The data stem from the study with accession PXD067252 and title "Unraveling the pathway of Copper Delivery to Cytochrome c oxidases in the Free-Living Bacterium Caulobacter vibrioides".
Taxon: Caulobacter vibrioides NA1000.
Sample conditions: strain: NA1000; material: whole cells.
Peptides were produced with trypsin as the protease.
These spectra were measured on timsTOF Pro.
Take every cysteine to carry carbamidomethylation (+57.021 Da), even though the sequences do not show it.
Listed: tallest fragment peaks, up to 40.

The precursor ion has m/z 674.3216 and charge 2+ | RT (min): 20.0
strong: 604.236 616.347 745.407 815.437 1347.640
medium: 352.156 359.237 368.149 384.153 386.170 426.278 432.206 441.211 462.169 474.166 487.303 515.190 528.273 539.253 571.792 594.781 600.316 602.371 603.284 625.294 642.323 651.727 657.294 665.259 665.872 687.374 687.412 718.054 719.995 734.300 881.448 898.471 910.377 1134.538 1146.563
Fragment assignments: 359.237 = y3 | 368.149 = b5-H2O | 386.170 = b5 | 487.303 = y4 | 515.190 = b6-H2O | 539.253 = y10 2+ | 594.781 = y12-NH3 2+ | 603.284 = y12 2+ | 604.236 = b7 | 616.347 = y5 | 642.323 = p-CH4SO 2+ | 687.374 = y6 | 815.437 = y8 | 898.471 = y9-CH4SO | 1134.538 = y11 | 1347.640 = p
Peptide call: AAAGDM[Oxidation]AGAEQALR (99%)
Modifications: oxidation on M6 | Chemical formula: C53H90N18O21S | Calculated mass: 1346.6249 Da | Error: +2.8 ppm | Matched intensity: 56% | Cleavages seen: 10 of 13 | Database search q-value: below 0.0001 | Organism: Caulobacter vibrioides | Observed mass: 1346.629 Da